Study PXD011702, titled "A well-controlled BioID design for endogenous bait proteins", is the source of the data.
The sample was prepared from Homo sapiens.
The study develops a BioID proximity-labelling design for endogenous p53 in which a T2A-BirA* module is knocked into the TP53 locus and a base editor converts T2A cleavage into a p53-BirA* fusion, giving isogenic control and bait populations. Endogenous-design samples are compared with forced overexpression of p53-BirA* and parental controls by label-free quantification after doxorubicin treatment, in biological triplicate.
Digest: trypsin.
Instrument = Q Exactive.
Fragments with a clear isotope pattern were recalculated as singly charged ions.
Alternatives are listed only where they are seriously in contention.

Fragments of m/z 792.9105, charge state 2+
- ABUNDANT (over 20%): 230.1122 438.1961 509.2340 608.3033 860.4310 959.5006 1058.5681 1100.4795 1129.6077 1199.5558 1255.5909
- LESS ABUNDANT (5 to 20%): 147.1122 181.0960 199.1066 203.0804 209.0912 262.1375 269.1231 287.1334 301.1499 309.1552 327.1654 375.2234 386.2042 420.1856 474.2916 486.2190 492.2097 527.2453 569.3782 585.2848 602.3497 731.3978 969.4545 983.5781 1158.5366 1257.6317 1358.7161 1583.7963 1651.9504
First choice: EPTQAVVEEQVLDK
Assignment confidence: 99%
Elemental formula: C68H113N17O26; Precursor error: +1.4 ppm; From protein: Band 4.1-like protein 2 (EPB41L2, O43491); Protein positions: 101-114; Species: Homo sapiens; Residues the ladder does not order: E1-P2, T3-Q4
Annotation:
147.1122	y1
262.1375	y2
375.2234	y3
474.2916	y4
602.3497	y5
731.3978	y6
860.4310	y7
959.5006	y8
1058.5681	y9
1129.6077	y10
1358.7161	y12
527.2453	b5
209.0912	b2-H2O
438.1961	b4-H2O
509.2340	b5-H2O
608.3033	b6-H2O
199.1066	a2
230.1122	int(TQ)
301.1499	int(TQA)
309.1552	int(PTQ-H2O)
327.1654	int(PTQ)
486.2190	int(VEEQ)